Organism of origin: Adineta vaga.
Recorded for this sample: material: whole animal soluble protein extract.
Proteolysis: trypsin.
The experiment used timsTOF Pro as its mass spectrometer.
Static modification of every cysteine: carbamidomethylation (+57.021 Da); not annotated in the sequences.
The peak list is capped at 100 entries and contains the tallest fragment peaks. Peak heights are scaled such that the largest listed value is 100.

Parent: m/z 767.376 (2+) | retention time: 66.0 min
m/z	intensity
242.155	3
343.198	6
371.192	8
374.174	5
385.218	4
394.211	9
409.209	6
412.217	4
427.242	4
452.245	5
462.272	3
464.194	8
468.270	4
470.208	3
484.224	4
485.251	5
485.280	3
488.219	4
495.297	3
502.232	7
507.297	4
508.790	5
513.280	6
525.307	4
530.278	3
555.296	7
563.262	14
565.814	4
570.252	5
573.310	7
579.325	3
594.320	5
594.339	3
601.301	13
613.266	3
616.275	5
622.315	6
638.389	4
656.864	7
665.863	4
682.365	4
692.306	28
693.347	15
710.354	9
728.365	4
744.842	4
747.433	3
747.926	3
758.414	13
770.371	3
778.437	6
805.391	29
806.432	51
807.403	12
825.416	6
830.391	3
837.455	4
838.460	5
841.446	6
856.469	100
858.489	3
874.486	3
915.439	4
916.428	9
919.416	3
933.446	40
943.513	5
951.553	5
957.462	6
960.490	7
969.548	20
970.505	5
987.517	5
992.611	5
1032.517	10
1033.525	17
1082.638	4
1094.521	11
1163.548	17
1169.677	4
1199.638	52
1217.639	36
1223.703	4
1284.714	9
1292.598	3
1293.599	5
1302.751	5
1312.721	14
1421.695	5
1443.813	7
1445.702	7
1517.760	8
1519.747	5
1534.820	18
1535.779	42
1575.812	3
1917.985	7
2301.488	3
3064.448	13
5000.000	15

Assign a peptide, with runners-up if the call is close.
GALEMVQLEVECR
Posterior probability: 0.99
Competing matches: nothing close

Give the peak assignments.
y3 at 464.194, y4 at 563.262, y5 at 692.306, y6 at 805.391, y7 at 933.446, y8 at 1032.517, y9 at 1163.548, y10 at 1292.598, b3 at 242.155, b4 at 371.192, b5 at 502.232, b6 at 601.301, y7-H2O at 915.439, y7-NH3 at 916.428, b5-H2O at 484.224, b8-NH3 at 825.416, a4 at 343.198, a6 at 573.310, internal LEM at 374.174, internal EMVQ at 488.219